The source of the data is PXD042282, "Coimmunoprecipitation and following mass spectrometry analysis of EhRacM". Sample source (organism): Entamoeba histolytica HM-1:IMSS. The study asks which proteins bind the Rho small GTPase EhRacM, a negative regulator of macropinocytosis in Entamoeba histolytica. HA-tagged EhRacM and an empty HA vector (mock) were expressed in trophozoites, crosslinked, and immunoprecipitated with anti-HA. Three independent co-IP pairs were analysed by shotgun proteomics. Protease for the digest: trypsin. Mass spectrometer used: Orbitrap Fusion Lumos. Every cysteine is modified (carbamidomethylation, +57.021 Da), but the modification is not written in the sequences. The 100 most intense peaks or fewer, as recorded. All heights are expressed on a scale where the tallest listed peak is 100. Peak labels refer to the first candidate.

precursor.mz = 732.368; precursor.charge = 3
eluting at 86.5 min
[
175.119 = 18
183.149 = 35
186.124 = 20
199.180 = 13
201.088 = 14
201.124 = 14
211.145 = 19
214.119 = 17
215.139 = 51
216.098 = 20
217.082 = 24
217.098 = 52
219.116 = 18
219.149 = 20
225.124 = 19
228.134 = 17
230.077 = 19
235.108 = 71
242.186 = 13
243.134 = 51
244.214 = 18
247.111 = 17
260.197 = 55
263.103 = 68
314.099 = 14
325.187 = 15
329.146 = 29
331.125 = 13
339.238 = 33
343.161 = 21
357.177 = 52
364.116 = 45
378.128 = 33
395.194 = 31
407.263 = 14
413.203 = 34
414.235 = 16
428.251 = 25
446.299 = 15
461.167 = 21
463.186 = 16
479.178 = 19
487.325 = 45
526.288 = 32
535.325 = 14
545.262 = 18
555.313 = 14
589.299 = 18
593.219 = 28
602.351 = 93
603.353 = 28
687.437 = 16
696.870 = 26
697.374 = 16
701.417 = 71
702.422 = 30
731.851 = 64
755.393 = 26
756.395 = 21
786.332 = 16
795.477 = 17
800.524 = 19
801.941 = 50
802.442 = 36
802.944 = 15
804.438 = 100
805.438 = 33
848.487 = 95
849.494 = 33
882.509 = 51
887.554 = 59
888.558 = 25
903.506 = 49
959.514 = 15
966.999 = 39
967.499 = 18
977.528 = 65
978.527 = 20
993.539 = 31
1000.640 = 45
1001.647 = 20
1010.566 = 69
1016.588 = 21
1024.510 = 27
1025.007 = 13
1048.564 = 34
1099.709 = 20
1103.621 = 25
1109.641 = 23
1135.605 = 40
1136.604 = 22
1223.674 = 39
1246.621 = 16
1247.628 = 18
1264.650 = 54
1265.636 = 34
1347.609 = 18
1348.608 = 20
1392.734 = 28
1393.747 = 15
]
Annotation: 235.108 (a2) | 242.186 (y2-H2O) | 260.197 (y2) | 263.103 (b2) | 325.187 (int NPL) | 329.146 (int VDN) | 331.125 (int DTN) | 339.238 (int PLK) | 343.161 (int DNI) | 378.128 (b3) | 461.167 (b4-H2O) | 479.178 (b4) | 487.325 (y4) | 555.313 (int PLKES) | 593.219 (b5) | 602.351 (y5) | 603.353 (y5 iso1) | 696.870 (y12++) | 697.374 (y12++ iso1) | 701.417 (y6) | 702.422 (y6 iso1) | 786.332 (b7-NH3) | 801.941 (y14++) | 802.442 (y14++ iso1) | 802.944 (y14++ iso2) | 848.487 (y7) | 849.494 (y7 iso1) | 959.514 (y8-H2O) | 966.999 (y17++) | 967.499 (y17++ iso1) | 977.528 (y8) | 978.527 (y8 iso1) | 1024.510 (y18++) | 1025.007 (y18++ iso1) | 1048.564 (y9) | 1135.605 (y10) | 1136.604 (y10 iso1) | 1246.621 (y11-H2O) | 1247.628 (y11-NH3) | 1264.650 (y11) | 1347.609 (b12) | 1348.608 (b12 iso1) | 1392.734 (y12) | 1393.747 (y12 iso1)
Best candidate: FDDTNPLKESAEFVDNIIK
Estimated confidence: 99%
Chemical formula: C98H151N23O34
Calculated mass: 2194.0794 Da
Cleavages seen: 15 of 18
Taxon: Entamoeba histolytica
Stretches of unproven order: P6-L7, N16-I17, I18-K19